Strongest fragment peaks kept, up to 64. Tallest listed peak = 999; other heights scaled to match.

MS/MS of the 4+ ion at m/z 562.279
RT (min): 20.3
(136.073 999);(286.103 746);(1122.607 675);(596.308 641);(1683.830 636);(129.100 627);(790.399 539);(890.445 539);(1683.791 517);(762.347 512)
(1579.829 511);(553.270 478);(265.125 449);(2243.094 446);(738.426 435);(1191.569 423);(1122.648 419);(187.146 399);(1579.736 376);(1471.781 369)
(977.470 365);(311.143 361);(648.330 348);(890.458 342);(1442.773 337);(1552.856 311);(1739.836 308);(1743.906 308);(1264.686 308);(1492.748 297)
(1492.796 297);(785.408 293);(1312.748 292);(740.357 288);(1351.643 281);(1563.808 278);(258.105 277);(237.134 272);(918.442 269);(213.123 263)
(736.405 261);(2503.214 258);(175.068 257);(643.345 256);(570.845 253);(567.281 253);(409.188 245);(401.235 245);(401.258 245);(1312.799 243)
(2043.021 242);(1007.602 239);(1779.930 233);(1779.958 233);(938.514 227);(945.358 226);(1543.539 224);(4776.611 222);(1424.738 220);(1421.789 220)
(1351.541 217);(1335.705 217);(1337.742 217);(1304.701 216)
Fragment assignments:
762.347	y6
890.445	y7 +K
977.470	y8 +S
596.308	y10++ +TL
1304.701	y11 +L
1492.748	y13 +ST
790.399	y14++ +S
1779.930	y16 +SL
890.458	y16++
648.330	y17+++ +Y
286.103	b3-H2O
175.068	a2
136.073	imm(Y)
Leading candidate: DSTYSLSSTLTLSKADYEKH, probability 90%
Modifications: none | Molecular formula: C97H152N24O37 | Monoisotopic mass: 2245.0750 Da | Backbone bonds with an ion: 9 of 19 | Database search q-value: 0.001 | Precursor neutral mass: 2245.087 Da

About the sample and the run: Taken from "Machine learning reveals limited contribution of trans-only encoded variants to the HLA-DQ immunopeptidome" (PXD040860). This sample is of Homo sapiens origin. Sample details: run type: fraction series; strain: IHW09052; material: HLA-homozygous B lymphoblastoid cells; medium: RPMI with 15% fetal bovine serum and sodium pyruvate; extract: HLA-DQ-bound peptides (SPVL3 antibody affinity eluate); fraction: RP-HPLC fraction 21. Proteolytic digestion was not part of the sample preparation. The peptides were measured on TripleTOF 5600.